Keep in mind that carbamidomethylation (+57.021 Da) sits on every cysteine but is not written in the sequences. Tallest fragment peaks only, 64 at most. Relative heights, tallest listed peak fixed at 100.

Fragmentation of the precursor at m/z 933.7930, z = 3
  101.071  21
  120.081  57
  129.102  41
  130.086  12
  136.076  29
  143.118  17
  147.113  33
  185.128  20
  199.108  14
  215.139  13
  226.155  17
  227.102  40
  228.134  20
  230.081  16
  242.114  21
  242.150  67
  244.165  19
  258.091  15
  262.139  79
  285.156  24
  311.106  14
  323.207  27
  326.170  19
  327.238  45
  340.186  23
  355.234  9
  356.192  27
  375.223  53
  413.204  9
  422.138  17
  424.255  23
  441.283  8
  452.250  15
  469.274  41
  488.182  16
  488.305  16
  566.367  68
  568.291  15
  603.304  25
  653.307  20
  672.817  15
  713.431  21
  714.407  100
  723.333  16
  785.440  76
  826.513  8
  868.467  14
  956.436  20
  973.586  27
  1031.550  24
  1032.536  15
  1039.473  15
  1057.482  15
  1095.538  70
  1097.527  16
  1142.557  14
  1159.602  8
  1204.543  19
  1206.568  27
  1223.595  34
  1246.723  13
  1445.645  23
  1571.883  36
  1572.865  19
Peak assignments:
- y1 +K, 147.113
- y2 +D, 262.139
- y3 +I, 375.223
- y4 +I, 488.305
- y6 +PE, 714.407
- y7 +A, 785.440
- y9 +YM[Oxidation], 1095.538
- y10 +Q, 1223.595
- b2 +LA, 185.128
- b3 +G, 242.150
- b4 +I, 355.234
- b5 +N, 469.274
- y1-18, 129.102
- y1-17, 130.086
- y10-64, 1159.602
- y10-17, 1206.568
- y10-18(2+), 603.304
- b5-17, 452.250
- a4, 327.238
- a5, 441.283
- int PE-28, 199.108
- int TL, 215.139
- int PE, 227.102
- int IN, 228.134
- int PC, 258.091
- int GIN, 285.156
- int YM[Oxidation], 311.106
- int PEI, 340.186
- int AGIN, 356.192
- int PCTE, 488.182
- Q immonium, 101.071
- F immonium, 120.081
- Y immonium, 136.076
Rank 1: LAGINPCTETFTGTLQYM[Oxidation]APEIIDK
Assignment confidence: 99%
Not ruled out: none found
Mods: oxidation on M18
Molecular formula: C123H195N29O41S2
Mass error: +2.3 ppm
Share of listed intensity explained: 64%
Bond coverage: 12 of 24
Protein's organism: Homo sapiens
Neutral mass: 2798.357 Da
Order not shown by the fragments: L1-A2, P6-L15, Y17-M18, P20-E21

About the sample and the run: The sample is from Homo sapiens. Protein cleavage by trypsin. Precursor fragmentation: HCD.